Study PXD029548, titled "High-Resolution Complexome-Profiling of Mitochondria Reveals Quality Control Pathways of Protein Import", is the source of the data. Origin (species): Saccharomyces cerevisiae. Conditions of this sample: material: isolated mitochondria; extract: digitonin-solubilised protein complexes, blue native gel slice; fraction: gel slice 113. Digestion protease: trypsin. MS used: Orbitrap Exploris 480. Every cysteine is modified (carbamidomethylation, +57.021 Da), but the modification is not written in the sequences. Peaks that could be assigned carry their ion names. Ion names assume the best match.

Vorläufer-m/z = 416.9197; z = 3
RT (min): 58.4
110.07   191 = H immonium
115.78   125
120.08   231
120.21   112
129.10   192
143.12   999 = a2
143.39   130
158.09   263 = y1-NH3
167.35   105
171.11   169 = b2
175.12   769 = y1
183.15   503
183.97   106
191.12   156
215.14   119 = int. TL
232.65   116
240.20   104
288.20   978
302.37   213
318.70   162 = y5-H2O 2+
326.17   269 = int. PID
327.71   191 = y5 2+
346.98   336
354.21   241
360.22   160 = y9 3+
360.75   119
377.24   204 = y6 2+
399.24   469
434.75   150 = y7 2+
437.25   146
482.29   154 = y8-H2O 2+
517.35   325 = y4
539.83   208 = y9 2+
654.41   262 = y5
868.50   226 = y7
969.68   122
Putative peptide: GIPIDVHTLKR
P(correct): 99%
Competing matches: nothing close
Modified residues: none; Error: +1.8 ppm; Explained intensity: 52%; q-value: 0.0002; Organism: Saccharomyces cerevisiae; Order taken from the database: G1-I2, P3-I4, T8-K10